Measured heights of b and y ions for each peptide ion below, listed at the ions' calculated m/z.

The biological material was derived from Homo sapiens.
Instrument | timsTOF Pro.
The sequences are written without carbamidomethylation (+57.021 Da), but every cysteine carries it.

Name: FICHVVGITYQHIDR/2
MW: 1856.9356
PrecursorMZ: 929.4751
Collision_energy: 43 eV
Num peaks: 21
290.146 18 y2
403.230 20 y3
421.190 33 b3
540.289 57 y4
558.249 38 b4
657.318 100 b5
668.347 59 y5
756.386 56 b6
813.408 24 b7
831.411 47 y6
926.492 14 b8
932.458 34 y7
1027.539 32 b9
1045.542 46 y8
1102.564 40 y9
1201.632 22 y10
1300.701 19 y11
1318.661 14 b11
1437.760 8 y12
1455.720 6 b12
1683.831 28 b14

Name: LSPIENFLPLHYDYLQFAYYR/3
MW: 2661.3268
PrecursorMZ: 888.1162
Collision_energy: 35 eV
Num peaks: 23
201.123 34 b2
338.182 73 y2
411.260 84 b4
501.246 34 y3
540.303 70 b5
572.283 78 y4
719.351 100 y5
801.414 77 b7
826.399 30 y12^2
847.410 87 y6
874.925 74 y13^2
914.498 51 b8
931.467 75 y14^2
960.494 75 y7
1005.001 75 y15^2
1046.033 66 b17^2
1062.023 57 y16^2
1126.544 58 y17^2
1183.086 75 y18^2
1231.613 79 y19^2
1238.584 86 y9
1275.129 75 y20^2
1401.647 13 y10

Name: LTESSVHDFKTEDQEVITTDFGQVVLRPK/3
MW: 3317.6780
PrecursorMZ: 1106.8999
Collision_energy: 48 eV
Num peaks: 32
400.267 46 y3
513.351 59 y4
518.246 31 b5
522.322 79 y9^2
612.419 77 y5
617.314 44 b6
630.359 100 y11^2
711.488 35 y6
737.425 65 y13^2
745.344 32 b13^2
754.373 27 b7
809.373 35 b14^2
839.546 85 y7
869.400 27 b8
873.894 32 b15^2
896.568 29 y8
923.429 83 b16^2
979.971 28 b17^2
1016.468 28 b9
1030.495 81 b18^2
1037.544 78 y18^2
1043.636 67 y9
1081.018 31 b19^2
1088.068 13 y19^2
1138.532 14 b20^2
1225.650 73 y21^2
1245.611 53 b11
1259.711 36 y11
1304.606 45 b23^2
1351.693 14 y23^2
1360.758 50 y12
1552.780 14 y27^2

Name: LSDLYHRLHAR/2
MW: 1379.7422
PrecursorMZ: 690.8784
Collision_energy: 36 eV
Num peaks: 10
201.123 74 b2
316.150 100 b3
429.234 42 b4
652.400 32 y5
885.458 21 b7
952.522 50 y7
998.542 34 b8
1065.606 29 y8
1135.601 9 b9
1267.665 17 y10

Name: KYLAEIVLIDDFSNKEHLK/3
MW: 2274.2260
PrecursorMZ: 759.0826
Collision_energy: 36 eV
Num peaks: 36
384.722 85 y6^2
397.256 52 y3
405.250 60 b3
428.238 92 y7^2
465.787 75 b8^2
476.287 44 b4
501.772 65 y8^2
522.329 97 b9^2
526.298 25 y4
559.285 85 y9^2
605.329 32 b5
654.393 38 y5
673.341 56 y11^2
718.413 75 b6
729.883 76 y12^2
754.406 57 b13^2
768.436 67 y6
779.417 38 y13^2
811.427 50 b14^2
817.482 42 b7
835.959 27 y14^2
855.468 62 y7
900.481 69 y15^2
930.566 27 b8
935.999 88 y16^2
992.541 100 y17^2
1002.537 11 y8
1008.525 64 b17^2
1074.073 53 y18^2
1117.564 15 y9
1232.591 32 y10
1273.704 25 b11
1345.675 24 y11
1420.772 51 b12
1458.759 11 y12
1507.804 70 b13

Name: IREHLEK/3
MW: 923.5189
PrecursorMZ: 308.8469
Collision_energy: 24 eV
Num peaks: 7
268.651 83 b4^2
270.192 100 b2
276.155 12 y2
389.239 50 y3
399.235 58 b3
526.298 59 y4
536.294 72 b4

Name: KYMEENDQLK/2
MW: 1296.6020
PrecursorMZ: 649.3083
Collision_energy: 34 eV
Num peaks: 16
260.197 58 y2
292.166 46 b2
388.255 54 y3
423.206 40 b3
503.282 67 y4
552.249 33 b4
617.325 40 y5
681.291 58 b5
746.368 75 y6
795.334 66 b6
875.411 72 y7
910.361 36 b7
1006.451 100 y8
1038.420 71 b8
1151.504 56 b9
1169.514 12 y9

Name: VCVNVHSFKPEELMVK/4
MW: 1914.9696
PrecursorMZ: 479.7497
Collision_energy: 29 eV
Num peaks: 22
246.181 28 y2
260.106 39 b2
377.222 46 y3
423.225 69 y7^2
472.226 28 b8^2
473.218 21 b4
487.273 43 y8^2
490.306 30 y4
560.807 90 y9^2
572.286 53 b5
584.800 46 b10^2
619.348 44 y5
649.322 41 b11^2
672.853 93 y11^2
748.391 55 y6
779.408 26 y13^2
828.943 41 y14^2
845.444 100 y7
943.445 28 b8
973.539 23 y8
1120.607 22 y9
1207.639 34 y10

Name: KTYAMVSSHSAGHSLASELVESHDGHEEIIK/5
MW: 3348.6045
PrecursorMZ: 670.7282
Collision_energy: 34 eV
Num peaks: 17
373.281 35 y3
502.324 71 y4
539.270 100 y9^2
595.291 44 b5
610.790 38 b12^2
647.307 67 y11^2
753.383 78 y13^2
768.425 36 y6
814.896 65 b16^2
817.905 92 y14^2
825.446 85 y7
858.412 42 b17^2
861.421 15 y15^2
922.933 57 b18^2
940.473 33 y8
953.481 15 y17^2
1205.576 19 b23^2